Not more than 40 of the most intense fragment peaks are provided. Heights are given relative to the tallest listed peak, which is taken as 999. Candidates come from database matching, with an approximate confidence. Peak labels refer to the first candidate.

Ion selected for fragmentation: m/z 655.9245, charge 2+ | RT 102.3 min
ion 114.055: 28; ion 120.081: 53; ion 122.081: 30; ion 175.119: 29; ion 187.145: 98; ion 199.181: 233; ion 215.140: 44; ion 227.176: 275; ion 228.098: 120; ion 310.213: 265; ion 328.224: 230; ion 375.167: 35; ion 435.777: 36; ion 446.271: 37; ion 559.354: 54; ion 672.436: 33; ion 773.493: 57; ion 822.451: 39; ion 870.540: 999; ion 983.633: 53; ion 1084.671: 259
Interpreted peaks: 870.54 = y8 | 227.18 = b2 | 310.21 = b3-H2O | 1084.67 = y10 | 199.18 = a2 | 328.22 = b3 | 187.15 = internal LT-CO | 773.49 = y7 | 559.35 = y5 | 983.63 = y9 | 215.14 = internal LT | 446.27 = y4 | 435.78 = y8++ | 672.44 = y6 | 175.12 = y1
Top candidate: LLTLPTILTIGR
P(correct): 0.99
Precursor error: +0.9 ppm | Backbone bonds with an ion: 8 of 11 | Residues whose order the peaks leave open: T9-G11

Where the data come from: The sample material stems from Solanum lycopersicum. The sample: strain: Micro-Tom; material: stamens from 10 mm floral buds. enzyme=trypsin. Measured on Q Exactive.